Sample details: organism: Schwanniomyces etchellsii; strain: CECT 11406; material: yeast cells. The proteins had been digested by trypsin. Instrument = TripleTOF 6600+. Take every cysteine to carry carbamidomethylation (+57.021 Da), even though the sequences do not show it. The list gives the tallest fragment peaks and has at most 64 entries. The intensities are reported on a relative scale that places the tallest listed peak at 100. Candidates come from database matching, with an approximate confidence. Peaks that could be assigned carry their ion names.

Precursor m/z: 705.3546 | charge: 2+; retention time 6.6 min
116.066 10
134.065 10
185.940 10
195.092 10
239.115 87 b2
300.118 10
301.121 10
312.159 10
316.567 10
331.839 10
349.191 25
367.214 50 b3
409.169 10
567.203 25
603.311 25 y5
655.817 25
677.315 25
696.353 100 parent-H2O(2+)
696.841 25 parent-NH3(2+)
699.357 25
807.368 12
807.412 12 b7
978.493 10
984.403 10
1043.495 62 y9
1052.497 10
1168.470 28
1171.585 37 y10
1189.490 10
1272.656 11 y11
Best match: HTKPEVDEAERV (probable, 90%)
Modified residues: none; Matched intensity: 57%; Backbone bonds with an ion: 4 of 11; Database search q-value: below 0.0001; Residues whose order the peaks leave open: P4-D7, E8-V12